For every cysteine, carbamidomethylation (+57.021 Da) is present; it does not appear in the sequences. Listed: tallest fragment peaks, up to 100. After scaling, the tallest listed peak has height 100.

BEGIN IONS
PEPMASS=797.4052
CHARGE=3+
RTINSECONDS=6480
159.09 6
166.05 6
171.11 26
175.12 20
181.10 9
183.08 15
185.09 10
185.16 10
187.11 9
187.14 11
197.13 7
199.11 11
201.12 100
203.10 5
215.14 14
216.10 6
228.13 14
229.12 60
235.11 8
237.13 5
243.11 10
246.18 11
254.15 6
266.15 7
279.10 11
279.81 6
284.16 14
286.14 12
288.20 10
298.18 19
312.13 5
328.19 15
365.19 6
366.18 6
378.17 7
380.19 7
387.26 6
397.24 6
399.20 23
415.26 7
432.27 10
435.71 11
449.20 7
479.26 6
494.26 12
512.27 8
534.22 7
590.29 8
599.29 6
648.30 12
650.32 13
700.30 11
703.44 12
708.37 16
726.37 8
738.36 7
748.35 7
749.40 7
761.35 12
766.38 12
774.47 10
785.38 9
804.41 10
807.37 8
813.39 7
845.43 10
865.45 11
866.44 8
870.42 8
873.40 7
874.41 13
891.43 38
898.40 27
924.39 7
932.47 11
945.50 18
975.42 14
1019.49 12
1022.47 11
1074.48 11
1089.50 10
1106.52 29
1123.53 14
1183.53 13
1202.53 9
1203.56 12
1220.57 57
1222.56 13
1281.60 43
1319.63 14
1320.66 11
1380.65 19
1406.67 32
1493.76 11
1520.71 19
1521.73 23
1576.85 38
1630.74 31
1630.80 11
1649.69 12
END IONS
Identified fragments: y2 = 246.18, y5 = 708.37, y6 = 845.43, y7 = 932.47, y8 = 1019.49, y9 = 1106.52, y10 = 1220.57, y11 = 1319.63, y12 = 1406.67, y13 = 1520.71, y15²⁺ = 874.41, b2 = 229.12, b3 = 328.19, y9-NH3 = 1089.50, y10-NH3 = 1203.56, y14-H2O = 1630.74, b5-H2O = 512.27, a2 = 201.12, internal SSH = 312.13, internal IVTT = 415.26, W immonium = 159.09
Plausible peptides: {"DIVTTLVQNSVNSSSHFEWVK": 0.99}
Modified residues: none
Elemental formula: C106H164N28O35
Theoretical neutral mass: 2389.1914 Da
Explained intensity: 34%
Cleavages seen: 13 of 20
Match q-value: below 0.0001
Stretches of unproven order: D1-I2, T4-L6, V7-Q8, F17-W19, V20-K21

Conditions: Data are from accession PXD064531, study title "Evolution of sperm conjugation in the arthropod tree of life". Conditions of this sample: organism: Cuerna striata; material: spermatostyles (pooled from several males); extract: SDS-PAGE gel slice, in-gel tryptic digest; fraction: gel slice 2. Digestion: trypsin. Recorded on Orbitrap Fusion Lumos.